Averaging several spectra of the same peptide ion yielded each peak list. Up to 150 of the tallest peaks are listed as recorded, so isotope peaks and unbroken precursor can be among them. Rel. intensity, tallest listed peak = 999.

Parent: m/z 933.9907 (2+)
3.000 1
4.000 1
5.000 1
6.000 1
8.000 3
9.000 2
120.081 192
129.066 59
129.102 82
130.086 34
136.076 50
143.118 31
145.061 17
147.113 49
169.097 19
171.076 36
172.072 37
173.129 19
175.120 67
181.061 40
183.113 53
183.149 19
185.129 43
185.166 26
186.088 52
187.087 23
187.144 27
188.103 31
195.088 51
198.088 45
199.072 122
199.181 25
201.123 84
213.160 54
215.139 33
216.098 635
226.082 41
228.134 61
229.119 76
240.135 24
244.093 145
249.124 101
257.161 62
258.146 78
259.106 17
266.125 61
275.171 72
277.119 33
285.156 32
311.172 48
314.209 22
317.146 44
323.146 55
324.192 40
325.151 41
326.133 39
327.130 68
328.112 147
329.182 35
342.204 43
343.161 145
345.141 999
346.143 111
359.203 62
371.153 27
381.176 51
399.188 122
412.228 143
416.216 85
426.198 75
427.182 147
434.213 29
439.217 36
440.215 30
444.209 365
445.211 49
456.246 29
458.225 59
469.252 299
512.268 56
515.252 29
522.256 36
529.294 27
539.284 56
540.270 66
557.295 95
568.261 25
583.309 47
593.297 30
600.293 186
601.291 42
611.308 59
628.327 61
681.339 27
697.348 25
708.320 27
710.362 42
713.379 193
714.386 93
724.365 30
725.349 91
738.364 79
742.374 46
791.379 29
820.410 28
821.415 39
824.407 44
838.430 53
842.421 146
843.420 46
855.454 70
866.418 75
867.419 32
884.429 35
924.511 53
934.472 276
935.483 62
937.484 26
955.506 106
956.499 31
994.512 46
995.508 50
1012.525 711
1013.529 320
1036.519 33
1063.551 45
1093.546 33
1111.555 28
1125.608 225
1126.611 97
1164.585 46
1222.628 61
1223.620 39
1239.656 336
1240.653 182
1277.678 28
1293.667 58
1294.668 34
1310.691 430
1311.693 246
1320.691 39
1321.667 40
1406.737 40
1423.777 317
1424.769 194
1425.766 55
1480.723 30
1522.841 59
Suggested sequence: TNEVLANIGLELMGHQK
Reliability: high, 99%
Close rivals: none found
Modifications: none
Elemental formula: C80H135N23O26S
Matched intensity: 78%
Protein match: Aspartate ammonia-lyase (aspA, P0AC38)
Protein positions: 110-126
Protein's organism: Escherichia coli
Stretches of unproven order: T1-N2
Peaks accounted for: y1-H2O at 129.102 | y1-NH3 at 130.086 | y1 at 147.113 | LA internal at 185.129 | VL-CO internal at 185.166 | AN internal at 186.088 | a2 at 188.103 | GH internal at 195.088 | b2-H2O at 198.088 | b2-NH3 at 199.072 | EV-CO internal at 201.123 | VL internal at 213.160 | b2 at 216.098 | NE-H2O internal at 226.082 | NI internal at 228.134 | EV internal at 229.119 | NE internal at 244.093 | y2-H2O at 257.161 | y2-NH3 at 258.146 | HQ internal at 266.125 | y2 at 275.171 | NIG internal at 285.156 | a3 at 317.146 | GHQ internal at 323.146 | EVL-H2O internal at 324.192 | NEV-H2O internal at 325.151 | MGH internal at 326.133 | b3-H2O at 327.130 | b3-NH3 at 328.112 | EVL internal at 342.204 | NEV internal at 343.161 | b3 at 345.141 | b3 iso1 at 346.143 | y3 at 412.228 | a4 at 416.216 | b4-H2O at 426.198 | b4-NH3 at 427.182 | LMGH internal at 439.217 | b4 at 444.209 | b4 iso1 at 445.211 | NEVL internal at 456.246 | y4 at 469.252 | a5 at 529.294 | b5-H2O at 539.284 | b5-NH3 at 540.270 | b5 at 557.295 | y5 at 600.293 | y5 iso1 at 601.291 | b6-NH3 at 611.308 | b6 at 628.327 | y6 at 713.379 | a7 at 714.386 | b7-H2O at 724.365 | b7-NH3 at 725.349 | b7 at 742.374 | y7-H2O at 824.407 | b8-NH3 at 838.430 | y7 at 842.421 | y7 iso1 at 843.420 | b8 at 855.454 | y8-H2O at 937.484 | y8 at 955.506 | y8 iso1 at 956.499 | y9-H2O at 994.512 | y9-NH3 at 995.508 | y9 at 1012.525 | y9 iso1 at 1013.529 | y10 at 1125.608 | y10 iso1 at 1126.611 | y11-NH3 at 1222.628 | y11-NH3 iso1 at 1223.620 | y11 at 1239.656 | y11 iso1 at 1240.653 | y12-NH3 at 1293.667 | y12-NH3 iso1 at 1294.668 | y12 at 1310.691 | y12 iso1 at 1311.693 | y13-NH3 at 1406.737 | y13 at 1423.777 | y13 iso1 at 1424.769 | y13 iso2 at 1425.766 | y14 at 1522.841

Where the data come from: The sample analysed here came from Escherichia coli. Fragmentation mode: HCD.